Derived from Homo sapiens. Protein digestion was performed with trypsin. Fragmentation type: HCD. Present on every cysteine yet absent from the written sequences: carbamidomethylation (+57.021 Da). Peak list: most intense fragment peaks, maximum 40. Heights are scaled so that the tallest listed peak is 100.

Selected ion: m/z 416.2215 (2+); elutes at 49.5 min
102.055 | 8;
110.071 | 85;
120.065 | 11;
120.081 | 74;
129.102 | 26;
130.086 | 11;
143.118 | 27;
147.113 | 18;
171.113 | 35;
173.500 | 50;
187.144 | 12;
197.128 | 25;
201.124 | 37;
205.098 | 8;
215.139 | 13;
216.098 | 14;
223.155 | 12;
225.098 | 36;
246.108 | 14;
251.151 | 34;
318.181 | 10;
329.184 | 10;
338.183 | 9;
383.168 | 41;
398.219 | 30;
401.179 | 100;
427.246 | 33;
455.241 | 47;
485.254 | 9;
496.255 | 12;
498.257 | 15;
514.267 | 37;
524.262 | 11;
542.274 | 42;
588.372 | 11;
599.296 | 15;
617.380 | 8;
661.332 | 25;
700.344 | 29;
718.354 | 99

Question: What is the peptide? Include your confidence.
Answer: LGFLHSGT
Match confidence: 99%

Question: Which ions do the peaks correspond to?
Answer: 120.065 -> y1; 401.179 -> y4; 514.267 -> y5; 661.332 -> y6; 718.354 -> y7; 171.113 -> b2; 318.181 -> b3; 102.055 -> y1-18; 246.108 -> y3-18; 383.168 -> y4-18; 496.255 -> y5-18; 700.344 -> y7-18; 143.118 -> a2; 205.098 -> int GF; 223.155 -> int LH-28; 225.098 -> int HS; 251.151 -> int LH; 338.183 -> int LHS; 398.219 -> int FLH; 455.241 -> int GFLH; 485.254 -> int FLHS; 110.071 -> imm. H; 120.081 -> imm. F

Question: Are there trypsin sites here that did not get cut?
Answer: Missed sites: 0.

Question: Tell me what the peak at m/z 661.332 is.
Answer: Ion: y6. m/z: 661.332. Corresponds to the last 6 residues (FLHSGT), charge 1+.